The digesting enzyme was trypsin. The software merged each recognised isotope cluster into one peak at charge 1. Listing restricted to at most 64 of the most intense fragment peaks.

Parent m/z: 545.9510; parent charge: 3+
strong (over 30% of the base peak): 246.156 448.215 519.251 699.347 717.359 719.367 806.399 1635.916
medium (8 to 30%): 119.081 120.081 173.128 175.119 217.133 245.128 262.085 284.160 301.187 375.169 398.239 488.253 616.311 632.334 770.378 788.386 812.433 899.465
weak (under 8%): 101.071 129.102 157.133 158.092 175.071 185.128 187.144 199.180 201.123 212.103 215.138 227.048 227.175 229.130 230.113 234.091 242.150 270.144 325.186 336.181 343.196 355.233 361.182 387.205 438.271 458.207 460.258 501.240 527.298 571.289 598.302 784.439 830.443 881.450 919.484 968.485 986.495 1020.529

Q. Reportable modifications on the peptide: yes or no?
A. Affirmative: carbamidomethylation on C2.

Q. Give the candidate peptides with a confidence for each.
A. TC[Carbamidomethyl]LLQTLSSLASDAR
Probability: 0.99

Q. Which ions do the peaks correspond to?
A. 101.071 is immonium Q; 157.133 is LA-CO internal; 158.092 is y1-NH3; 173.128 is LS-CO internal; 175.071 is SS internal; 175.119 is y1; 185.128 is LA internal; 187.144 is TL-CO internal; 199.180 is LL-CO internal; 201.123 is LS internal; 212.103 is QT-H2O internal; 215.138 is TL internal; 227.175 is LL internal; 229.130 is y2-NH3; 230.113 is QT internal; 234.091 is a2; 242.150 is LQ internal; 246.156 is y2; 262.085 is b2; 325.186 is LQT-H2O internal; 343.196 is LQT internal; 355.233 is LLQ internal; 361.182 is y3; 375.169 is b3; 387.205 is C[Carbamidomethyl]LL internal; 448.215 is y4; 460.258 is a4; 488.253 is b4; 501.240 is y5-H2O; 519.251 is y5; 598.302 is b5-H2O; 616.311 is b5; 632.334 is y6; 699.347 is b6-H2O; 717.359 is b6; 719.367 is y7; 788.386 is y8-H2O; 806.399 is y8; 812.433 is b7-H2O; 830.443 is b7; 899.465 is b8-H2O; 919.484 is y9; 986.495 is b9-H2O; 1020.529 is y10

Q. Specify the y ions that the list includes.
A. y1, y2, y3, y4, y5, y6, y7, y8, y9 and y10.

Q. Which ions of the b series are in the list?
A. b2, b3, b4, b5, b6 and b7.

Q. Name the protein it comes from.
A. Importin subunit beta-1-like (LOC104232625, A0A1U7X3B9, Nicotiana sylvestris), residues 95 to 109 (not unique: other genes encoding it, 2).

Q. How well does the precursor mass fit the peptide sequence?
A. The expected m/z is 545.9505, making the error +0.9 ppm.